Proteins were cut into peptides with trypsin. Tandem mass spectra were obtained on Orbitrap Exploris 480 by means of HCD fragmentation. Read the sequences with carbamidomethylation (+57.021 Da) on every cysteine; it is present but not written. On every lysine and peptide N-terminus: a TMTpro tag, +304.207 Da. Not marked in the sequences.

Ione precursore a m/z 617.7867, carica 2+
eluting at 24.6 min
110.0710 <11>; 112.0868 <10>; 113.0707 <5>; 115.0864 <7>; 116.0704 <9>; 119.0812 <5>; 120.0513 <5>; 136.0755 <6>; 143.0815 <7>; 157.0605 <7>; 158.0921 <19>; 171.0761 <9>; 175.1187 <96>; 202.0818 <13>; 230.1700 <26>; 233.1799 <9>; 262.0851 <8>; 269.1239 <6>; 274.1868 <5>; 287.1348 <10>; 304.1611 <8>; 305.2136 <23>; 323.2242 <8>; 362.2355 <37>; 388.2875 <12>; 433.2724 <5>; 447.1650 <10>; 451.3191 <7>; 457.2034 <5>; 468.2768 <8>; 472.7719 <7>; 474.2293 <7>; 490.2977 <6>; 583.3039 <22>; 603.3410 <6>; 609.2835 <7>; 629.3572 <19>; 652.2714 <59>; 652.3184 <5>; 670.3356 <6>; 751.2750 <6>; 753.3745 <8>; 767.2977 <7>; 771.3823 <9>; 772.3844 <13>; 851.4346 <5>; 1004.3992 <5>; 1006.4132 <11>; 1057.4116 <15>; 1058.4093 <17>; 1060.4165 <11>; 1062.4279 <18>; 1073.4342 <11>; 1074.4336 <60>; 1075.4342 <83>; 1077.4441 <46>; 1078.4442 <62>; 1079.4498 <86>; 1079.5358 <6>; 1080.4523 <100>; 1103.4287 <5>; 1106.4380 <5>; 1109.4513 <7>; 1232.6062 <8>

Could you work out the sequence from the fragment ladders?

At charge 2+, a precursor m/z of 617.7867 gives a neutral mass of 1233.559 Da.

y ions read from the C-terminal end; the starting point is water plus a proton (19.018):
y1 175.1187: +156.1009 = R
y2 304.1611: +129.0424 = E
y? 652.2714: +348.1103 = a gap, left open
y? 767.2977: +115.0263 = D
From the last y ion up to MH+: 467.27 = Y with the terminal +304.21

b ladder as read from the N-terminus, with a proton (1.007) as the base:
b1 468.2768: +467.2695 = Y with the terminal +304.21
b2 583.3039: +115.0271 = D
b3 670.3356: +87.0317 = S
b4 771.3823: +101.0467 = T
From: last b ion; to: whole peptide (MH+ - H2O); difference: 445.17 = a gap, left open

From b 771.3823, y 304.1611 and the neutral mass: 160.03 = C(+57.02)

Match = YDSTCER, mass (calc.) = 1233.562 Da.

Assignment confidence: confident
Fragment ions: 175.1187 -> y1 | 652.2714 -> y5 | 305.2136 -> whole tag | 583.3039 -> b2 | 158.0921 -> y1-NH3 | 447.1650 -> y3-NH3 | 287.1348 -> y2-NH3 | 112.0868 -> immonium R-NH3 | 771.3823 -> b4 | 468.2768 -> b1 | 304.1611 -> y2 | 753.3745 -> b4-H2O | 767.2977 -> y6 | 670.3356 -> b3 | 136.0755 -> immonium Y